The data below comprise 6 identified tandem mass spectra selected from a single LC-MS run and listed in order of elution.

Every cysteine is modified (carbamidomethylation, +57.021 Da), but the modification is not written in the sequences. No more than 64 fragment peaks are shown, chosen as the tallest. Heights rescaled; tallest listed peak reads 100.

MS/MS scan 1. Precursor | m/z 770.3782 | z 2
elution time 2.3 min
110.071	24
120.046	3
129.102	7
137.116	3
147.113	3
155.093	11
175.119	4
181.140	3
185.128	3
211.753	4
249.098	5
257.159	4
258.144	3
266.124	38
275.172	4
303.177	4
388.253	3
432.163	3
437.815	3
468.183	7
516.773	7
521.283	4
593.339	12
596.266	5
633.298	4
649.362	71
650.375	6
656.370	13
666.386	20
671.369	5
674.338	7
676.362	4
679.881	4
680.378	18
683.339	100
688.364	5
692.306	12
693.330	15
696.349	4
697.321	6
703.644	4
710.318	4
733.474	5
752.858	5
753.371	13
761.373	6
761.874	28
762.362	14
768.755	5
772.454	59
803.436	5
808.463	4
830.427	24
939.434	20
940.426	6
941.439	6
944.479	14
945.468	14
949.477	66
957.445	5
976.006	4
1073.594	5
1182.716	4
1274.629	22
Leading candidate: HQSDKNPGSSNLQK
Conf.: 99%
Close rivals: none
Chemical formula: C62H102N22O24
Matched intensity: 29%
Precursor neutral mass: 1538.742 Da
Annotated peaks: 147.113 is y1+, 275.172 is y2+, 388.253 is y3+, 676.362 is y6+, 830.427 is y8+, 944.479 is y9+, 1274.629 is y12+, 266.124 is b2+, 468.183 is b4+, 710.318 is b6+, 633.298 is b12++, 697.321 is b13++, 129.102 is y1-H2O+, 257.159 is y2-H2O+, 258.144 is y2-NH3+, 693.330 is y13-NH3++, 249.098 is b2-NH3+, 692.306 is b6-H2O+, 761.373 is parent-H2O++, 761.874 is parent-NH3++, 110.071 is H immonium

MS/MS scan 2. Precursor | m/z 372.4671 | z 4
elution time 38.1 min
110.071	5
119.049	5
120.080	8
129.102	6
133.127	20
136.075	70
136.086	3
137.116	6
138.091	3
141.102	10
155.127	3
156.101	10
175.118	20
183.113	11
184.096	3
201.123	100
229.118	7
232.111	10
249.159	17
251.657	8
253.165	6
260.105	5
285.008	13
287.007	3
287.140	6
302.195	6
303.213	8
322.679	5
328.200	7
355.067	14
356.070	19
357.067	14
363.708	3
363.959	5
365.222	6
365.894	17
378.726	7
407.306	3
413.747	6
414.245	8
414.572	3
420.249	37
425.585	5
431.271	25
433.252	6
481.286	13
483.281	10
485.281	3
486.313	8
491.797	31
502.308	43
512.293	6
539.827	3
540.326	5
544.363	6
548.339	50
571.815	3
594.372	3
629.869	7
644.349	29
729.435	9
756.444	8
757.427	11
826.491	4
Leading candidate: DLYIRPNIAQKR
Conf.: 99%
Close rivals: none
Chemical formula: C66H111N21O18
Matched intensity: 61%
Precursor neutral mass: 1485.839 Da
Annotated peaks: 175.118 is y1+, 303.213 is y2+, 431.271 is y3+, 502.308 is y4+, 251.657 is y4++, 729.435 is y6+, 365.222 is y6++, 826.491 is y7+, 413.747 is y7++, 491.797 is y8++, 328.200 is y8+++, 548.339 is y9++, 365.894 is y9+++, 629.869 is y10++, 420.249 is y10+++, 229.118 is b2+, 414.245 is y3-NH3+, 485.281 is y4-NH3+, 483.281 is y8-NH3++, 539.827 is y9-NH3++, 201.123 is a2+, 433.252 is internal YIR, 481.286 is internal IRPN, 136.075 is Y immonium

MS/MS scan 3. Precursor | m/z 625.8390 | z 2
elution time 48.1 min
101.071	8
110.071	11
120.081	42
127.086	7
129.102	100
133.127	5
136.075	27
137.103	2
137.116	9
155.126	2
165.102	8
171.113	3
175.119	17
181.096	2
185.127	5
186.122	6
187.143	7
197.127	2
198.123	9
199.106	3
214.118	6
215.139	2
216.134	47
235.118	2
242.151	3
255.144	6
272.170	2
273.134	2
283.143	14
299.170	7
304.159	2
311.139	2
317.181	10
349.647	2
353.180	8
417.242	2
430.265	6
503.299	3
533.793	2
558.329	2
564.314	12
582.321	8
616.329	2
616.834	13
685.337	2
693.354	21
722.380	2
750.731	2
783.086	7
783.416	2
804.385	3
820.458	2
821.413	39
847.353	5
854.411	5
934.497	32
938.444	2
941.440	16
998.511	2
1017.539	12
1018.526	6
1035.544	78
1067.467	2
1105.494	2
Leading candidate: SKTLQEFLER
Conf.: 99%
Close rivals: none
Chemical formula: C55H91N15O18
Matched intensity: 57%
Precursor neutral mass: 1249.663 Da
Annotated peaks: 175.119 is y1+, 304.159 is y2+, 417.242 is y3+, 564.314 is y4+, 693.354 is y5+, 821.413 is y6+, 934.497 is y7+, 1035.544 is y8+, 582.321 is y9++, 216.134 is b2+, 317.181 is b3+, 430.265 is b4+, 804.385 is y6-NH3+, 1017.539 is y8-H2O+, 1018.526 is y8-NH3+, 198.123 is b2-H2O+, 199.106 is b2-NH3+, 299.170 is b3-H2O+, 616.834 is parent-H2O++, 187.143 is internal TL-CO, 197.127 is internal TL-H2O, 215.139 is internal TL, 242.151 is internal LQ, 101.071 is Q immonium, 120.081 is F immonium

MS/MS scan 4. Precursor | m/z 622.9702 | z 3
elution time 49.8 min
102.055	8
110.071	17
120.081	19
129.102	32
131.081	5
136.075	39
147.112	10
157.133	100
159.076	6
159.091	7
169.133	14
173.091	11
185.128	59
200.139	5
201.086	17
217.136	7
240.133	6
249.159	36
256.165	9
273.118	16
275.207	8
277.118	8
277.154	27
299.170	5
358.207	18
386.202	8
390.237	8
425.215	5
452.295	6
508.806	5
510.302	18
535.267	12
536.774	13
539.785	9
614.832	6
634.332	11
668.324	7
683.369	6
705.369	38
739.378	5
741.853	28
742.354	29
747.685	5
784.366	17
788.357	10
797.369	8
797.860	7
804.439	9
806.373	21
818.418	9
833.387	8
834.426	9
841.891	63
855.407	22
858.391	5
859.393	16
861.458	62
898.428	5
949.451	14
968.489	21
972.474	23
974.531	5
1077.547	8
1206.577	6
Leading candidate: ALAEFEEKMNENWKK
Conf.: 99%
Close rivals: none
Chemical formula: C83H127N21O26S
Matched intensity: 43%
Precursor neutral mass: 1865.889 Da
Annotated peaks: 147.112 is y1+, 275.207 is y2+, 818.418 is y6+, 949.451 is y7+, 1077.547 is y8+, 668.324 is y10++, 741.853 is y11++, 806.373 is y12++, 841.891 is y13++, 898.428 is y14++, 185.128 is b2+, 256.165 is b3+, 129.102 is y1-H2O+, 797.369 is y12-H2O++, 797.860 is y12-NH3++, 833.387 is y13-NH3++, 157.133 is a2+, 102.055 is E immonium, 120.081 is F immonium, 159.091 is W immonium, 742.354 is y11++ isotope

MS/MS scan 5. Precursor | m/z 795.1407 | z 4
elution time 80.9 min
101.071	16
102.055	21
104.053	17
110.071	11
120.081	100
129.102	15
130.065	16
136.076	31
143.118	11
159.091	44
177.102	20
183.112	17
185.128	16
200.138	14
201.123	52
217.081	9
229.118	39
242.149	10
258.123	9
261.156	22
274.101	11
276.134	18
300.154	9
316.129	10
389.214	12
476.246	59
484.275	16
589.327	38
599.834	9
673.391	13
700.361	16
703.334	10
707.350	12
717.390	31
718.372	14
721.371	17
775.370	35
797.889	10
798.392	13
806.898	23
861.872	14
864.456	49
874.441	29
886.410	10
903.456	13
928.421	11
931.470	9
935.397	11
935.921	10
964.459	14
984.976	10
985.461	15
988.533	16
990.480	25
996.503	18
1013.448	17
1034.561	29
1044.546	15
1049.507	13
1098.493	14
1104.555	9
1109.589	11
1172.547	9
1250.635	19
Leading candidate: EVLGSATRDQDQLQAWESEGLFQISQNK
Conf.: 90%
Close rivals: none
Chemical formula: C136H213N39O49
Matched intensity: 57%
Precursor neutral mass: 3176.534 Da
Annotated peaks: 261.156 is y2+, 389.214 is y3+, 476.246 is y4+, 589.327 is y5+, 717.390 is y6+, 864.456 is y7+, 1034.561 is y9+, 1250.635 is y11+, 229.118 is b2+, 1172.547 is b11+, 707.350 is b13++, 806.898 is b15++, 964.459 is b17++, 129.102 is y1-H2O+, 700.361 is y6-NH3+, 797.889 is b15-H2O++, 798.392 is b15-NH3++, 102.055 is a1+, 201.123 is a2+, 217.081 is internal ES, 242.149 is internal QL, 258.123 is internal AW, 274.101 is internal SEG, 276.134 is internal FQ, 300.154 is internal EGL, 316.129 is internal WE, 101.071 is Q immonium, 120.081 is F immonium, 159.091 is W immonium

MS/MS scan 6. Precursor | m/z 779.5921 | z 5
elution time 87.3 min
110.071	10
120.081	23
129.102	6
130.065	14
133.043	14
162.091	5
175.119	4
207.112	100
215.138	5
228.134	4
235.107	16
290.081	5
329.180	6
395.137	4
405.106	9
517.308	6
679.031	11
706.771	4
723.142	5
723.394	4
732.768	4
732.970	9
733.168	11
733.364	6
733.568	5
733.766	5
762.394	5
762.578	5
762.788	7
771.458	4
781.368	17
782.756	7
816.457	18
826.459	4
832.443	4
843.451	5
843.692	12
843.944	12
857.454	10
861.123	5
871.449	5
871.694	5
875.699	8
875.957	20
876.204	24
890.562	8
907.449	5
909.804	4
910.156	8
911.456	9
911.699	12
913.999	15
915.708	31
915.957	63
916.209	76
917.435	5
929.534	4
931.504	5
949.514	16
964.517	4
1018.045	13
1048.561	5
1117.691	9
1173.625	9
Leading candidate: SFCEDLTEGKFSFPTIHAIWSRPESTQVQNILR
Conf.: 90%
Close rivals: none
Chemical formula: C174H265N47O53S
Matched intensity: 39%
Precursor neutral mass: 3892.924 Da
Annotated peaks: 175.119 is y1+, 857.454 is y14++, 913.999 is y15++, 949.514 is y16++, 1018.045 is y17++, 679.031 is y17+++, 1173.625 is y20++, 782.756 is y20+++, 732.768 is y31^5, 235.107 is b2+, 395.137 is b3+, 207.112 is a2+, 329.180 is internal TQV, 405.106 is internal CED, 110.071 is H immonium, 120.081 is F immonium, 133.043 is C(cam) immonium, 732.970 is y31^5 isotope, 733.168 is y31^5 2nd isotope, 733.364 is y31^5 3rd isotope

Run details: The sample originates from Homo sapiens. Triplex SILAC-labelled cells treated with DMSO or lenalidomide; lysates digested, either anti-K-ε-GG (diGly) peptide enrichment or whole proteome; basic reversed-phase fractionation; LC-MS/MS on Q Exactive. Sample conditions: extract: whole proteome; method: triplex SILAC (light/medium/heavy), basic reversed-phase fractionation, Q Exactive; silac mix: light lenalidomide 1 uM, medium lenalidomide 10 uM, heavy DMSO; fraction: 07. Protease for the digest: trypsin. MS/MS fragmentation: HCD.